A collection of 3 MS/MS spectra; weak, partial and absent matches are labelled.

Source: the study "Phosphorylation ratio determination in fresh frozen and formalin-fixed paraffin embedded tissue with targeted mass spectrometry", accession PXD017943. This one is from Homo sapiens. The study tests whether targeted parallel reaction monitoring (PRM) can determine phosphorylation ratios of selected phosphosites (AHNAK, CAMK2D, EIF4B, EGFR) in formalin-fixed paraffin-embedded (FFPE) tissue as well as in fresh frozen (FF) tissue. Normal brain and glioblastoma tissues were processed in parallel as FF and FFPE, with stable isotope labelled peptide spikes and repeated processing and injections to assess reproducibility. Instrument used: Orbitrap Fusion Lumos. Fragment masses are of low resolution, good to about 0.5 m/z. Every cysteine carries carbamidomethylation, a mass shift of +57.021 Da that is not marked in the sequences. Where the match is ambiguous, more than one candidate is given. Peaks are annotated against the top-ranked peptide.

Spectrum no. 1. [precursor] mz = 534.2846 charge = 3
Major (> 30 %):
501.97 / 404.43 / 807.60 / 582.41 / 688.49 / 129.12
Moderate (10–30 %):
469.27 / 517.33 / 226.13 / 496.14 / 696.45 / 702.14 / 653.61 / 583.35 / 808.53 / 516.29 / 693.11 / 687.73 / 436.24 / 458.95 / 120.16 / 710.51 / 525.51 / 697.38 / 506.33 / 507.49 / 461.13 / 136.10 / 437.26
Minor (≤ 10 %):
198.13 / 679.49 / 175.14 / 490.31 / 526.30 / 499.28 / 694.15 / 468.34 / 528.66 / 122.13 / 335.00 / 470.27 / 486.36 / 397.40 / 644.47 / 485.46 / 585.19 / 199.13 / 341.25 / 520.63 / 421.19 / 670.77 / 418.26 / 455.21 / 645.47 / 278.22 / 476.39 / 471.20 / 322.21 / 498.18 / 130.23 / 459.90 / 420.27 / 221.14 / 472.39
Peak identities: immonium F (120.16), y1 (175.14), b2-98 (198.13), b2-18 (278.22), y2 (322.21), b7-98(2+) (397.40), y6(2+) (404.43), b4-98 or y10(3+) (436.24), y7(2+) (461.13), y3 (469.27), y3+i (470.27), prec-98(3+) (501.97), b4-18 (516.29), b4-17 (517.33), y4 (582.41), y9(2+) (585.19), y10(2+) (653.61), b6-98 (696.45), b6-98+i (697.38), y5 (710.51), y6 (807.60), y6+i (808.53)
Leading candidate: KS(ph)HTFLPKIFFR, probability 65%; else KSHT(ph)FLPKIFFR, probability 35%
Protein: 2',3'-cyclic-nucleotide 3'-phosphodiesterase (CNP, P09543) | Location: 8-19 | Organism: Homo sapiens

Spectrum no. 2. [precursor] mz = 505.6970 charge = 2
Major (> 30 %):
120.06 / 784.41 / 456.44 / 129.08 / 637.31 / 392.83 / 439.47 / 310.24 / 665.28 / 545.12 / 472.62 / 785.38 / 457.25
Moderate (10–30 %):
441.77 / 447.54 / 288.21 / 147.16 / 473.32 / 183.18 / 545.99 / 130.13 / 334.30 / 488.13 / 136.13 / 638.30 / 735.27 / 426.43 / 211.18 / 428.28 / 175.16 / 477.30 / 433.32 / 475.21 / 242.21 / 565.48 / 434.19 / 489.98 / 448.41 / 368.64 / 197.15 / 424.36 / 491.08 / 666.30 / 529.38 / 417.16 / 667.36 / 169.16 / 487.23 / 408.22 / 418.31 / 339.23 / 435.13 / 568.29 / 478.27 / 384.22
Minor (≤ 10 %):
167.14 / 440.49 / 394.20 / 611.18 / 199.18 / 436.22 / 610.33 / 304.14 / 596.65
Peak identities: immonium F (120.06), b2 (129.08), immonium Y (136.13), y1 (147.16), y2 (310.24), y6-98(2+) (392.83), y3 (439.47), y3+i (440.49), y6(2+) (441.77), prec-98(2+) (456.44), y7(2+) (477.30), y4 (568.29), y5-98 (637.31), y5-98+i (638.30), y5 (735.27), y6-98 (784.41), y6-98+i (785.38)
Leading candidate: GAFS(ph)EEYK, probability 99%
Protein: 2',3'-cyclic-nucleotide 3'-phosphodiesterase (CNP, P09543) | Location: 94-101 | Organism: Homo sapiens

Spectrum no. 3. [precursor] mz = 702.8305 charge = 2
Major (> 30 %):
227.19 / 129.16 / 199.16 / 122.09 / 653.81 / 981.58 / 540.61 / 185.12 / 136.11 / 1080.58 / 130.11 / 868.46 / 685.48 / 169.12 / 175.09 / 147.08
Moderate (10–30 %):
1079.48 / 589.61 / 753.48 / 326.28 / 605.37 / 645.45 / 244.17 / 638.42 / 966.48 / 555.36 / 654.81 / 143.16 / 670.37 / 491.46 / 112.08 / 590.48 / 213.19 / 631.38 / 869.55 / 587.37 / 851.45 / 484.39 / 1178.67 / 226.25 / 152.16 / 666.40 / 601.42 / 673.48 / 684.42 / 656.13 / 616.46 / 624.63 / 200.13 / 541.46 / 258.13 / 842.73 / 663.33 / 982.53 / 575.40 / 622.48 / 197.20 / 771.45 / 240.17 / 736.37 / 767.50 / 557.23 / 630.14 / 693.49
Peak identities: y1 (175.09), a2 (199.16), b2 (227.19), b3 (326.28), y8-98(2+) (491.46), y8(2+) or y9-98(2+) (540.61), y4 (555.36), y5-98 (638.42), prec-98(2+) (653.81), y5 (736.37), y6 (851.45), y7-98 (868.46), y7-98+i (869.55), y7 (966.48), y8-98 (981.58), y8-98+i (982.53), y8 (1079.48), y9-98 (1080.58)
Leading candidate: ILVLDDT(ph)NHER, probability 99%
Protein: 2',3'-cyclic-nucleotide 3'-phosphodiesterase (CNP, P09543) | Location: 118-128 | Organism: Homo sapiens